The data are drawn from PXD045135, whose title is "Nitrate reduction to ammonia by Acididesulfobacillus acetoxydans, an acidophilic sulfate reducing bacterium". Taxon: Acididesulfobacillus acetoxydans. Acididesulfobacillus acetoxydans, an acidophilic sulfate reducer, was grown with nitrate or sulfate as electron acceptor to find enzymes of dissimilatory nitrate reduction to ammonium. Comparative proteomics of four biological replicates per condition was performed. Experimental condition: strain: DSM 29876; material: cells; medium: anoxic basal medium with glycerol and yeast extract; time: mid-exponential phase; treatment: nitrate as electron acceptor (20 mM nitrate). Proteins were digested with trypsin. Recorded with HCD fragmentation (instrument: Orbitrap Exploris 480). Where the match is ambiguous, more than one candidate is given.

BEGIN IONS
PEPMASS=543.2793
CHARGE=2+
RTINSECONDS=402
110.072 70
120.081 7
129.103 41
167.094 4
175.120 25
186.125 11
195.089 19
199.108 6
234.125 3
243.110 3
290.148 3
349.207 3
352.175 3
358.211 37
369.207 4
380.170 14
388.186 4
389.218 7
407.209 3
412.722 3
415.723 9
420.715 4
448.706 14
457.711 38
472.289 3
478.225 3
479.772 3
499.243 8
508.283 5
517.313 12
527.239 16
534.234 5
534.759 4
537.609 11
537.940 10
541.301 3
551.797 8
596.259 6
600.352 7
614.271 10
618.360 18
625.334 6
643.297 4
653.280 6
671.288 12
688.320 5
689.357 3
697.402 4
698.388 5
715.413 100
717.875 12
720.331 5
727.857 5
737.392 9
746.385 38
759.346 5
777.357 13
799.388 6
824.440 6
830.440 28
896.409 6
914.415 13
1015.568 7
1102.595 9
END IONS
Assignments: 175.120 (y1) | 472.289 (y4) | 600.352 (y5) | 369.207 (y6(2+)) | 824.440 (y7) | 412.722 (y7(2+)) | 614.271 (b5) | 596.259 (b5-H2O) | 234.125 (a2) | 110.072 (H immonium) | 120.081 (F immonium)
Peptide candidates:
1) NFSHQVTPR, probability 99%
Elemental formula: C47H72N16O14
Explained intensity: 19%
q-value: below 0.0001
Neutral mass: 1084.544 Da
Stretches of unproven order: N1-F2, V6-P8
Likely interfering peptide: HGGGAFSGKDPTKVDR (3+, m/z 543.61): 195.089 (b2) | 290.148 (y2) | 380.170 (b5) | 389.218 (y3) | 517.313 (y4) | 527.239 (b6) | 618.360 (y5) | 671.288 (b8) | 715.413 (y6) | 799.388 (b9) | 830.440 (y7) | 914.415 (b10) | 1102.595 (y10)